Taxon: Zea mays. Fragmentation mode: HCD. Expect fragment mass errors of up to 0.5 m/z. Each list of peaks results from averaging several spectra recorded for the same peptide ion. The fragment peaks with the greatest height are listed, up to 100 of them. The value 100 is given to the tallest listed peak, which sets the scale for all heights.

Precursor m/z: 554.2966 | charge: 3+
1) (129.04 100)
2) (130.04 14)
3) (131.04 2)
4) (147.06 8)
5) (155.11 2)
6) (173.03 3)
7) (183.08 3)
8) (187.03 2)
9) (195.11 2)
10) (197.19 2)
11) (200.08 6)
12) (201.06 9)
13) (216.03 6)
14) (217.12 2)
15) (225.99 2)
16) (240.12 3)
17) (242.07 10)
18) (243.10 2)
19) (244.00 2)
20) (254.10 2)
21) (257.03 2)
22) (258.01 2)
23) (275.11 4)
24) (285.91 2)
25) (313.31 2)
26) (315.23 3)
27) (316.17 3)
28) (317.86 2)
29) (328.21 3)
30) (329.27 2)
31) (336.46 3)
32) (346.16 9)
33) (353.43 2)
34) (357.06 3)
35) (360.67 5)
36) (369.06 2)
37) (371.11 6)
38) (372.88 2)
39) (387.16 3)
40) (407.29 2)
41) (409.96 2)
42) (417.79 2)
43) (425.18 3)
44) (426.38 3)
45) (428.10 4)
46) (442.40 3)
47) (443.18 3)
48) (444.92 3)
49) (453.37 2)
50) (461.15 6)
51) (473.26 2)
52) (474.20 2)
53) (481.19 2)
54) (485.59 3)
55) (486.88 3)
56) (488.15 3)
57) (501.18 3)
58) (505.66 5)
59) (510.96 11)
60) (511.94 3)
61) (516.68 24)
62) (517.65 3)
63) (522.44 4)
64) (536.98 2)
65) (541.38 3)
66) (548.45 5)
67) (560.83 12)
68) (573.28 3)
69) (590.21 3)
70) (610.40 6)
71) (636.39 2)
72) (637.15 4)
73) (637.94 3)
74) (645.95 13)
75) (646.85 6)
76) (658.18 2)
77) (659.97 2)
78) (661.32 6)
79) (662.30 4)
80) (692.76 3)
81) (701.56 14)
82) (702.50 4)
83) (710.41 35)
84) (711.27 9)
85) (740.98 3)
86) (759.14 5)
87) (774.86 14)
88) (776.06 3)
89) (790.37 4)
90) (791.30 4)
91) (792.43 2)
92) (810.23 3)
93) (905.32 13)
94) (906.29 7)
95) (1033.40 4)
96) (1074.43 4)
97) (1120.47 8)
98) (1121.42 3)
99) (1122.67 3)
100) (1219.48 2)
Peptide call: LKEAVSKDEAEDAKK (very high)
Mods: none
Chemical formula: C70H121N19O27
Matched intensity: 54%
Stretches of unproven order: none
Fragment matches:
147.06 → y1 +K
275.11 → y2 +K
346.16 → y3 +A
461.15 → y4 +D
590.21 → y5 +E
661.32 → y6 +A
790.37 → y7 +E
905.32 → y8 +D
1033.40 → y9 +K
1120.47 → y10 +S
560.83 → y10^2
1219.48 → y11 +V
645.95 → y12^2 +A
710.41 → y13^2 +E
774.86 → y14^2 +K
516.68 → y14^3
242.07 → b2 +LK
371.11 → b3 +E
129.04 → y1-18
443.18 → y4-18
701.56 → y13-18^2 or y13-17^2
906.29 → y8 isotope
1121.42 → y10 isotope